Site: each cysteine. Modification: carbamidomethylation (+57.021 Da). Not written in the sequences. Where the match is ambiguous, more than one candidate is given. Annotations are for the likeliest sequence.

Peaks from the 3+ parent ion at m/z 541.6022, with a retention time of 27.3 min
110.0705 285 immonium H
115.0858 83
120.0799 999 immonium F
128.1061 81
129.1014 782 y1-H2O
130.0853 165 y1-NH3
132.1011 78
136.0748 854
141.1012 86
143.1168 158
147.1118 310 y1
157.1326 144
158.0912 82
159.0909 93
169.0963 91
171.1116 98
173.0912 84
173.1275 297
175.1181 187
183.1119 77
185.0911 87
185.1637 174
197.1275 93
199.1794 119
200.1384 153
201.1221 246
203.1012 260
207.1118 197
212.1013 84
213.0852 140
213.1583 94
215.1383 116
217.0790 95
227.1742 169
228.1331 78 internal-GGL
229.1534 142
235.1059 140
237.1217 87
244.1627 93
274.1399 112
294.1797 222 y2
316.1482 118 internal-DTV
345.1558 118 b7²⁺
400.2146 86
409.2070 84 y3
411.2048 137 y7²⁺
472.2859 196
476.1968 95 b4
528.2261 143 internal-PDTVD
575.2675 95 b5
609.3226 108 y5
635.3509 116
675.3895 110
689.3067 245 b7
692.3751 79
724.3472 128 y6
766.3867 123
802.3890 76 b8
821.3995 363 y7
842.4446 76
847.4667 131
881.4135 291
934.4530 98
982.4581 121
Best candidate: SHHNVGGLPDTVDFK, very strong, 99%
Mods: none | Error: -0.1 ppm | Measured neutral mass: 1621.785 Da

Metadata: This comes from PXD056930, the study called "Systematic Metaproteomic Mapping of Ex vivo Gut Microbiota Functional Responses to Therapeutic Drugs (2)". The sample: organism: human gut metagenome; material: feces (ex vivo cultured gut microbiota). The peptides result from digestion with trypsin. Spectra from Orbitrap Exploris 480, fragmentation method HCD.